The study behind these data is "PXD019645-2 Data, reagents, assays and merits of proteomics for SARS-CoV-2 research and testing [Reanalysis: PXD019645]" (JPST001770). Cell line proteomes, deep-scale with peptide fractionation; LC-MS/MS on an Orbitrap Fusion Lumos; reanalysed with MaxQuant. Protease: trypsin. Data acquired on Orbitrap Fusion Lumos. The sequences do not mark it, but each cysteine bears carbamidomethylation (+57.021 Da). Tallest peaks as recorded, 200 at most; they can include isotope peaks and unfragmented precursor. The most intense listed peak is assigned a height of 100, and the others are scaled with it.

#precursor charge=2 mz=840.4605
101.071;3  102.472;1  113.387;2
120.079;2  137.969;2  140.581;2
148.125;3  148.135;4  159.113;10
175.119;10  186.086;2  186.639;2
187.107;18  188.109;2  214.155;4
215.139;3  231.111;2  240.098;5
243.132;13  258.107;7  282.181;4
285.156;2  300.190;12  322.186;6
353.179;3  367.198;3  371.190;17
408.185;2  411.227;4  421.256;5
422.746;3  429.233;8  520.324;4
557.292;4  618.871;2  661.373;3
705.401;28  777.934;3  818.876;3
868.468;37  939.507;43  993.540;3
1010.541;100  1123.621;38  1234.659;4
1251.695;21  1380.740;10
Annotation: 175.119: y1; 322.186: y2; 421.256: y3; 520.324: y4; 705.401: y6; 868.468: y7; 939.507: y8; 1010.541: y9; 1123.621: y10; 1251.695: y11; 1380.740: y12; 187.107: b2; 300.190: b3; 429.233: b4; 557.292: b5; 1234.659: y11-NH3; 282.181: b3-H2O; 411.227: b4-H2O; 159.113: a2; 186.086: int GQ; 215.139: int LE-CO; 240.098: int EQ-H2O; 243.132: int LE; 258.107: int EQ; 285.156: int GQV; 353.179: int LEQ-H2O; 371.190: int LEQ; 101.071: immonium Q; 120.079: immonium F; 188.109: b2 M+1
First choice: SVLEQIAAYGQVVFR 99%
Modifications: none
Molecular formula: C77H122N20O22
Intensity explained: 91%
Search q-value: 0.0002
Precursor neutral mass: 1678.906 Da
Residues the ladder does not order: S1-V2, G10-Q11